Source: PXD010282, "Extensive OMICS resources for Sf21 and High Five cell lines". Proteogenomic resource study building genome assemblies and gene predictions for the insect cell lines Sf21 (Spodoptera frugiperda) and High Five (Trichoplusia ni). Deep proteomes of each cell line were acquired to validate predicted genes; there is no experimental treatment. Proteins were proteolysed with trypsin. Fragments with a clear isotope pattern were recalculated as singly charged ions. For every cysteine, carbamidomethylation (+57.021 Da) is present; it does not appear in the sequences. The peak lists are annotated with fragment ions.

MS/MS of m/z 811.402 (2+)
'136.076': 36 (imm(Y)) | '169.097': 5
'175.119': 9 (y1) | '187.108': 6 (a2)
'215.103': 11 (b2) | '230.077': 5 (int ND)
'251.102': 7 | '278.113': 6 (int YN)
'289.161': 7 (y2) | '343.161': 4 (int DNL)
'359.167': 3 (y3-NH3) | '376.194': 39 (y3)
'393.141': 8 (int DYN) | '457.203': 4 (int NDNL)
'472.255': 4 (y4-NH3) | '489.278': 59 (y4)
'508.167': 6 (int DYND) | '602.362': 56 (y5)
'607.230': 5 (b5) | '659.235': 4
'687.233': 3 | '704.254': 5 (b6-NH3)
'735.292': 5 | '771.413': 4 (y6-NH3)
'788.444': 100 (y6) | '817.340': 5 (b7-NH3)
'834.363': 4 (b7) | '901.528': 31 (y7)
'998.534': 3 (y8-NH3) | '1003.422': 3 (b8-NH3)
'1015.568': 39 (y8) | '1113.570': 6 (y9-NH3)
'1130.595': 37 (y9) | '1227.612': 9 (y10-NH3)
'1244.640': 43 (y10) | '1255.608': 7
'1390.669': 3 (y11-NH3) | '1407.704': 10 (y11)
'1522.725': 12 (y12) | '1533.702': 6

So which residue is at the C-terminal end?
Arginine, written R.

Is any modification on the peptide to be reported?
No modifications to list.

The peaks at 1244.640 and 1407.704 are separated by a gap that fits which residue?
The match is tyrosine (Y): gap 163.064, residue mass 163.063.

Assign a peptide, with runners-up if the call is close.
#1 VDYNDNLWILSNR (confidence 99%)

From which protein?
Protein yellow (LOC113498622, A0A7E5W1J7, Trichoplusia ni), residues 359 to 371.

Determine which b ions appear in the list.
b2, b5 and b7.

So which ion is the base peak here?
That peak, m/z 788.444, is y6: the last 6 residues (WILSNR), charge 1+.

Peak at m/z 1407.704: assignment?
That's y11 at m/z 1407.704, in other words the last 11 residues (YNDNLWILSNR), charge 1+.